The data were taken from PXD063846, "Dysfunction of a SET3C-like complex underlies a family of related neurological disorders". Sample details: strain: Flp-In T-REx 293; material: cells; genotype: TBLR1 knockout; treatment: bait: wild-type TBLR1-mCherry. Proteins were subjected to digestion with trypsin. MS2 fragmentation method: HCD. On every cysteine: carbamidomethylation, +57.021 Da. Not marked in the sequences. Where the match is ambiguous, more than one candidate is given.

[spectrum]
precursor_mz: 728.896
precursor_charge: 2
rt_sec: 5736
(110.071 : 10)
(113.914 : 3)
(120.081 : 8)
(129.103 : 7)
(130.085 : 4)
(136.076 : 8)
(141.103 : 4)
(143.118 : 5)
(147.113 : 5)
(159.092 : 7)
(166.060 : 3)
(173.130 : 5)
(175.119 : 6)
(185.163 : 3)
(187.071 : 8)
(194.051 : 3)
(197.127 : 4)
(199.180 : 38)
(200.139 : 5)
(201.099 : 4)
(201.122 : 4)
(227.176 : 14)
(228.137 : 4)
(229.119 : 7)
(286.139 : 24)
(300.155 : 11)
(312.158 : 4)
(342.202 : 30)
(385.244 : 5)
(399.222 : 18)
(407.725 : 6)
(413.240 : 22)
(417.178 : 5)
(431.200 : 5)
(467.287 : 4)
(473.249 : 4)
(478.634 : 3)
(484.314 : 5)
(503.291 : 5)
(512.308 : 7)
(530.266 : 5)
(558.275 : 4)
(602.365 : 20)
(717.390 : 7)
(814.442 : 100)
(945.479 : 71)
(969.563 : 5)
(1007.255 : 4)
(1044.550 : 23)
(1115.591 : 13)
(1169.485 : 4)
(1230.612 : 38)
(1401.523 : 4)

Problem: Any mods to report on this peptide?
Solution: Modifications to report: none.

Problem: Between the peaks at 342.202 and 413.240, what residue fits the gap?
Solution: With a residue mass of 71.037, alanine (A) matches the gap of 71.038.

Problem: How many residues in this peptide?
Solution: Residues: 13.

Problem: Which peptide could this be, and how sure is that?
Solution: LIDAVMPDVVQTR
Confidence in the match: 0.99

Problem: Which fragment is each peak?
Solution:
175.119 → y1
187.071 → DA internal
199.180 → a2
200.139 → VQ-CO internal
201.122 → ID-CO internal
227.176 → b2
228.137 → VQ internal
229.119 → ID internal
286.139 → DAV internal
300.155 → IDA internal
312.158 → PDV internal
342.202 → b3
385.244 → a4
399.222 → IDAV internal
407.725 → y7^2
413.240 → b4
417.178 → DAVM internal
473.249 → y8^2
484.314 → a5
503.291 → y4
512.308 → b5
602.365 → y5
717.390 → y6
814.442 → y7
945.479 → y8
1044.550 → y9
1115.591 → y10
1230.612 → y11

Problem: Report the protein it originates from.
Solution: F-box-like/WD repeat-containing protein TBL1X (Tbl1x, Q9QXE7), residues 83 to 95 (not unique: other genes encoding it, 1).

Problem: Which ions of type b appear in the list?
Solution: b2, b3, b4 and b5.

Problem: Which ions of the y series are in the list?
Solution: y1, y4, y5, y6, y7, y8, y9, y10 and y11.